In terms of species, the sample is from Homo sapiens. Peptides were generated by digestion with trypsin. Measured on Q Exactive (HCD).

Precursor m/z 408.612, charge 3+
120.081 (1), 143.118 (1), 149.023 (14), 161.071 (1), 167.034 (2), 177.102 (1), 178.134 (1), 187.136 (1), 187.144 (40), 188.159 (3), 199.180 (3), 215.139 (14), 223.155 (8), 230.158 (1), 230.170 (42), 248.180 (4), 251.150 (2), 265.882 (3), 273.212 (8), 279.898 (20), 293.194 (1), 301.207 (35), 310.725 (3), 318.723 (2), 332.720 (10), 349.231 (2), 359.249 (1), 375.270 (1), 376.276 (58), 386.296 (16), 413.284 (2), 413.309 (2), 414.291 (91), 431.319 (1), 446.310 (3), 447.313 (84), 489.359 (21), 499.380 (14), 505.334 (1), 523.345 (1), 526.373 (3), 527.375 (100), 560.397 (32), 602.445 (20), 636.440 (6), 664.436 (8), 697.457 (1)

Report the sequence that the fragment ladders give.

In neutral form, the 3+ precursor at m/z 408.612 has a mass of 1222.814 Da.

y ladder as read from the C-terminus, with water plus a proton (19.018) as the base:
y1 376.276: +357.258 = K(+229.16)
y2 447.313: +71.037 = A
y3 560.397: +113.084 = L/I
y4 697.457: +137.060 = H
Beyond the last y ion, up to the whole peptide (MH+): 526.36 = a gap (residues unknown)

Beginning at a proton (1.007), read the b ions from the N-terminus:
b1 301.207: +300.200 = A with the terminal +229.16
b2 414.291: +113.084 = L/I
b3 527.375: +113.084 = L/I
b4 664.436: +137.061 = H
Step from the final b ion to the whole peptide (MH+ - H2O): 541.37 = a gap (residues unknown)

The match is the peptide [TMT6plex]-ALLHIAK[TMT6plex]. Its calculated mass is 1222.817 Da. The steps do not tell L from I, so the letters chosen there are not shown by the ladders.

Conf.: 99%
Ions assigned:
- 376.276: y1
- 447.313: y2
- 560.397: y3
- 697.457: y4
- 349.231: y4++
- 301.207: b1
- 414.291: b2
- 527.375: b3
- 664.436: b4
- 332.720: b4++
- 359.249: y1-NH3
- 273.212: a1
- 386.296: a2
- 499.380: a3
- 636.440: a4
- 223.155: int. LH-CO
- 251.150: int. LH
- 230.170: tag ion